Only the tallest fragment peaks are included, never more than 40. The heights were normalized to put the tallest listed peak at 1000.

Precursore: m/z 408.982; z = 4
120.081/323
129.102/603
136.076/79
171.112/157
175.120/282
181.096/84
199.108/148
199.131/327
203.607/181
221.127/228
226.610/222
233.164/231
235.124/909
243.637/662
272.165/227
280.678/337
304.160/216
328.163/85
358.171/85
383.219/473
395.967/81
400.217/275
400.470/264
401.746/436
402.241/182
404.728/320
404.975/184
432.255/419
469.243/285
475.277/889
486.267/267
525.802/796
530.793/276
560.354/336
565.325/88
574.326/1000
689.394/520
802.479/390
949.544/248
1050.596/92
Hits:
1) KKNDPTFLEKKER - very strong, 99%
PTMs: none
Formula: C72H121N21O22
Bond coverage: 10 of 12
Source protein: MARVEL domain-containing protein 2 (MARVELD2, Q8N4S9)
Location: 516-528
Species: Homo sapiens
Precursor neutral mass: 1631.899 Da
Ion assignments:
- 574.326: y9++
- 235.124: b4-NH3++
- 475.277: y7++
- 525.802: y8++
- 243.637: b4++
- 129.102: b2++
- 689.394: y5
- 383.219: y9+++
- 401.746: y6++
- 432.255: y3
- 802.479: y6
- 280.678: y4++
- 560.354: y4
- 120.081: F immonium
- 404.728: p-NH3++++
- 469.243: b4-NH3
- 175.120: y1
- 486.267: b4
- 949.544: y7
- 272.165: y4-NH3++
- 304.160: y2
- 404.975: p-NH3++++ iso1
- 171.112: internal PT-CO
- 199.108: internal PT
- 1050.596: y8
- 565.325: y9-H2O++
- 358.171: internal KND
- 181.096: internal PT-H2O

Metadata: This one is from Homo sapiens. Enzyme used for proteolysis: trypsin. The peptide ions were fragmented by HCD.